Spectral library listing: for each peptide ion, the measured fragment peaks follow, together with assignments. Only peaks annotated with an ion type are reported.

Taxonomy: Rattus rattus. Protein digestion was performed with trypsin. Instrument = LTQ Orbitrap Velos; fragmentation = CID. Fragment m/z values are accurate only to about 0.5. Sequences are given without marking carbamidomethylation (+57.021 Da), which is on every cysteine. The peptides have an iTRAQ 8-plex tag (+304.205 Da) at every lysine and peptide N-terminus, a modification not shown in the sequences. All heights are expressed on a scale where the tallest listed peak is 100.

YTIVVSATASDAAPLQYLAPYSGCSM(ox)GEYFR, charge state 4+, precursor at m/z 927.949
(485.31, 15.5)(y3) (486.30, 6.4)(y3 13C) (664.41, 7.6)(b3-H2O)
(671.41, 9.9)(y5) (682.56, 14.9)(b3) (683.52, 6.3)(b3 13C)
(735.64, 45.0)(y12++) (778.23, 37.9)(b13++) (781.55, 26.9)(b4)
(782.61, 13.4)(b4 13C) (880.74, 43.6)(b5) (881.64, 20.9)(b5 13C)
(947.26, 7.3)(b16++) (949.70, 9.8)(b6-H2O) (967.63, 7.3)(b6)
(1019.79, 11.6)(b17-H2O++) (1028.76, 18.9)(b17++) (1038.61, 16.6)(b7)
(1039.67, 6.2)(b7 13C) (1065.35, 7.7)(y8) (1078.29, 100.0)(y18++)
(1085.35, 8.5)(b18++) (1113.79, 69.9)(y19++) (1120.84, 36.2)(b19++)
(1139.80, 8.6)(b8) (1149.27, 49.4)(y20++) (1210.60, 9.1)(b9)
(1250.35, 42.4)(y22++) (1251.01, 21.2)(b21++) (1469.58, 38.7)(y12)
(1470.55, 28.6)(y12 13C) (1540.58, 8.1)(y13) (1554.93, 9.0)(b13)
Match probability: 0.99

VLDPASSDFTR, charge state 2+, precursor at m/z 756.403
(376.49, 4.1)(a1) (404.49, 23.2)(b1) (405.44, 3.4)(b1 13C)
(423.37, 10.0)(y3) (424.42, 1.9)(y3 13C) (517.43, 8.0)(b2)
(518.41, 1.6)(b2 13C) (632.40, 58.2)(b3) (633.35, 14.9)(b3 13C)
(712.33, 2.4)(y6) (862.25, 3.1)(y8-H2O) (880.18, 100.0)(y8)
(881.11, 43.9)(y8 13C) (995.12, 8.2)(y9) (996.13, 4.1)(y9 13C)
Match probability: 0.99